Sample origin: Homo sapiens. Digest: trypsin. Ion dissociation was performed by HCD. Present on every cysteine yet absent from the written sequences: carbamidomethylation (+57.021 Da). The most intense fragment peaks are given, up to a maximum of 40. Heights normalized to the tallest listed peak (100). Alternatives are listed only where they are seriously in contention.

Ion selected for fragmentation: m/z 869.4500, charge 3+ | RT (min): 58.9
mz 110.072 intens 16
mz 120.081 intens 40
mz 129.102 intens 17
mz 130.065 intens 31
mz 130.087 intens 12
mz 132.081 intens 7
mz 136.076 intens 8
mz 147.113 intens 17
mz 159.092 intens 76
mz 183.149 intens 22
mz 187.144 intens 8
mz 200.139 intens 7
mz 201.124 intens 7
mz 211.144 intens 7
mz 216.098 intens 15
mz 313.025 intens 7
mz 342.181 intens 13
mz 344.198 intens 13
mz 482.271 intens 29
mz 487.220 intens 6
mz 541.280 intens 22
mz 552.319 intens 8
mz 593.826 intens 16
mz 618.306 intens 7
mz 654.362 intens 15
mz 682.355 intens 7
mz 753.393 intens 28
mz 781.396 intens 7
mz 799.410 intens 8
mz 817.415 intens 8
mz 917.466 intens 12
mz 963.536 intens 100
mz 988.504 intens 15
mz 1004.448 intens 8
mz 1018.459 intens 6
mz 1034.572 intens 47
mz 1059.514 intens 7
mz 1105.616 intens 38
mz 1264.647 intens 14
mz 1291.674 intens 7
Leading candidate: STQSTLQAGLAADAWAAPIAMQIYK 90%
Elemental formula: C116H184N30O36S
Calculated monoisotopic mass: 2605.3210 Da
Error: +2.7 ppm
Explained intensity: 67%
Protein: Interleukin-1 receptor-associated kinase 1 (IRAK1, P51617)
Stretches of unproven order: S1-L6, Q7-A8, G9-A14, P18-I19, M21-Y24
Labelled peaks: y1 = 147.113, y5 = 682.355, y6 = 753.393, y8 = 963.536, y8^2 = 482.271, y9 = 1034.572, y10 = 1105.616, y11 = 1291.674, b6 = 618.306, b8 = 817.415, y1-18 = 129.102, y1-17 = 130.087, b5-18 = 487.220, b8-18 = 799.410, PI-28 internal = 183.149, PI internal = 211.144, QS internal = 216.098, PIAMQ internal = 541.280, PIAMQI internal = 654.362, imm Y = 136.076, imm W = 159.092